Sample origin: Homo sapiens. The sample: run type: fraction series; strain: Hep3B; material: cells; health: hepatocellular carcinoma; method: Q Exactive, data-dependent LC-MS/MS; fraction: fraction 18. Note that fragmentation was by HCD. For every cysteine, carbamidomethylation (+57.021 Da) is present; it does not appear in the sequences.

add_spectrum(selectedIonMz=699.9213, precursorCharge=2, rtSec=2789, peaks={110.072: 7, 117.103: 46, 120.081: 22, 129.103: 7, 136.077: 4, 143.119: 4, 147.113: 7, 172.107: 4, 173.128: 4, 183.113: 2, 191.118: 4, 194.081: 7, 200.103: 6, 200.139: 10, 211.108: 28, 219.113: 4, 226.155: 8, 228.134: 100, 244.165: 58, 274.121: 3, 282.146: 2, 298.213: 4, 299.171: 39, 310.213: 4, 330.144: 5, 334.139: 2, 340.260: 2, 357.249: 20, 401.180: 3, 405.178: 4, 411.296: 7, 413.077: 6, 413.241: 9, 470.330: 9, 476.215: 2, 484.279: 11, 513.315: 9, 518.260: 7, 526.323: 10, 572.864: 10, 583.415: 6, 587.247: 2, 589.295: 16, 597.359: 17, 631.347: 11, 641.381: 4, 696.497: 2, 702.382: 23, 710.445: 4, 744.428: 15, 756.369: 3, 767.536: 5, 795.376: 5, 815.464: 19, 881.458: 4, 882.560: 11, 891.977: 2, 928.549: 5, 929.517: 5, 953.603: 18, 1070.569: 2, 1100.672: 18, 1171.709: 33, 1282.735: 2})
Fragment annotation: 147.11: y1, 244.17: y2, 357.25: y3, 470.33: y4, 583.42: y5, 696.50: y6, 767.54: y7, 882.56: y8, 953.60: y9, 1100.67: y10, 1171.71: y11, 228.13: b2, 299.17: b3, 929.52: b9, 129.10: y1-18, 226.16: y2-18, 1282.74: y12-17, 641.38: y12-18^2+, 211.11: b2-17, 282.15: b3-17, 200.14: a2, 172.11: QA-28 internal, 191.12: AF-28 internal, 200.10: QA internal, 219.11: AF internal, 298.21: ALL internal, 334.14: FAD internal, 340.26: LLI internal, 405.18: AFAD internal, 411.30: ALLI internal, 413.24: DALL internal, 120.08: imm(F)
Call: VQAFADALLIIPK
Conf.: 0.99
PTMs: none | Monoisotopic mass: 1397.8282 Da | Matched intensity: 63% | Order taken from the database: V1-Q2